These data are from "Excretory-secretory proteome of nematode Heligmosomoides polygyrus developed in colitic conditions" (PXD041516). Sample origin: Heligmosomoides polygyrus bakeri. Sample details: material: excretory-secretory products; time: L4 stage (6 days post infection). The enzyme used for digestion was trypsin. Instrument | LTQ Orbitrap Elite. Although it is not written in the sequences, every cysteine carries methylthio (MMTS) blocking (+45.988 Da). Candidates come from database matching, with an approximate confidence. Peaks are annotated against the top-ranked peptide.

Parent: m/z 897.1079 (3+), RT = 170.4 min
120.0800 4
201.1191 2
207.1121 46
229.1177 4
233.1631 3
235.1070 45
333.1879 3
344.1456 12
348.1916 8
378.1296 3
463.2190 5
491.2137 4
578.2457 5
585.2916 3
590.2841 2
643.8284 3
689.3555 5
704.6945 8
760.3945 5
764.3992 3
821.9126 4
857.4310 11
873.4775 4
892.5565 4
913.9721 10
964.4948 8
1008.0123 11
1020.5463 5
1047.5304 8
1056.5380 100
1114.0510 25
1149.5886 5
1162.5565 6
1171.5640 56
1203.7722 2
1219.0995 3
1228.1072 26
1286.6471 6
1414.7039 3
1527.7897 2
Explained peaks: 120.0800 imm F | 207.1121 a2 | 229.1177 internal ID | 235.1070 b2 | 333.1879 y3 | 344.1456 internal IDD | 348.1916 b3 | 463.2190 b4 | 491.2137 internal FIDD | 578.2457 b5 | 585.2916 internal PSTLAD | 643.8284 y11++ | 689.3555 y6 | 760.3945 y7 | 764.3992 y13++ | 821.9126 y14++ | 857.4310 y15++ | 873.4775 y8 | 913.9721 y16++ | 964.4948 y17++ | 1008.0123 y18++ | 1020.5463 y9 | 1047.5304 y19-H2O++ | 1056.5380 y19++ | 1114.0510 y20++ | 1149.5886 y10 | 1162.5565 y21-H2O++ | 1171.5640 y21++ | 1219.0995 y22-H2O++ | 1228.1072 y22++ | 1286.6471 y11 | 1414.7039 y12 | 1527.7897 y13
Proposed sequence: SFIDDPSTLADLQHEFLANLEASR (confidence 99%)
PTMs: none | Chemical formula: C118H181N31O41 | Precursor mass error: -0.5 ppm | Explained intensity: 95% | Cleavages seen: 18 of 23